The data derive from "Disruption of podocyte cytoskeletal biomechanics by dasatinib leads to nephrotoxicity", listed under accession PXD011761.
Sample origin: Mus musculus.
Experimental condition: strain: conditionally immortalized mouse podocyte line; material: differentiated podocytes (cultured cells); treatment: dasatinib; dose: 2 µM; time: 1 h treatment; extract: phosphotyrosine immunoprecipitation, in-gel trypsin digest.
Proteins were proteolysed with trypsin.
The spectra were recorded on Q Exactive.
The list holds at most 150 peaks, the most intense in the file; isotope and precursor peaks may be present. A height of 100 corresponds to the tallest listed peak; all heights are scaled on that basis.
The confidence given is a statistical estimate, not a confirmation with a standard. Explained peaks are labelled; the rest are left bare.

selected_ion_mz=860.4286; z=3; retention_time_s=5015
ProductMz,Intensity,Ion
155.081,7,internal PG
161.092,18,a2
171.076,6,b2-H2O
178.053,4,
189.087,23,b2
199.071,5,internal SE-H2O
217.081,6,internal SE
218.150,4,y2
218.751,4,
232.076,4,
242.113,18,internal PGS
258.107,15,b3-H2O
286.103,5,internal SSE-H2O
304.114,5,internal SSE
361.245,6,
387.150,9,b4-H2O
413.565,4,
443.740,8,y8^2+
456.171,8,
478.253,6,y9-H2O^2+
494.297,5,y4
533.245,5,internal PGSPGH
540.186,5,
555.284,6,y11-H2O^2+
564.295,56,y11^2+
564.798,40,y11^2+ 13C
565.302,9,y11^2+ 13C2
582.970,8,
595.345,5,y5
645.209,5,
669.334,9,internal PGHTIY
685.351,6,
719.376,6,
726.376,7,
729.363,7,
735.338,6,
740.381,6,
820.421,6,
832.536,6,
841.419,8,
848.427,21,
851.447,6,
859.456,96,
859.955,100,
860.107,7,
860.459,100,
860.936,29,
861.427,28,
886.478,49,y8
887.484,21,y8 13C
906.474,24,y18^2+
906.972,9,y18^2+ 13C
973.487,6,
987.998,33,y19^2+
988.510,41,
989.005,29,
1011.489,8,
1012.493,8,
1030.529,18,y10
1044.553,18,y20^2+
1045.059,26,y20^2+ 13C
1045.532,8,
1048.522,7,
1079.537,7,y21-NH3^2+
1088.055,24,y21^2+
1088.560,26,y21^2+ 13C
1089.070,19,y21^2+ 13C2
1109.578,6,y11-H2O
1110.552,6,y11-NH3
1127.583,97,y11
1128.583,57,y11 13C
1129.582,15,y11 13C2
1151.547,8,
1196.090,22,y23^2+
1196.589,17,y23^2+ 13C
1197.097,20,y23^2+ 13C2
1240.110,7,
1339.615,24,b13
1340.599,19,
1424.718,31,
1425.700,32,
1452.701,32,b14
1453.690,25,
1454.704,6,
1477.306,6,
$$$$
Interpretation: TSSESIYSRPGSSIPGSPGHTIYAK
Certainty: 0.99
Mods: none; Monoisotopic mass: 2578.2663 Da; Matched intensity: 53%; Cleavages seen: 12 of 24; Protein match: Actin-binding LIM protein 1 (Ablim1, Q8K4G5); Location: 395-419; Observed mass: 2578.264 Da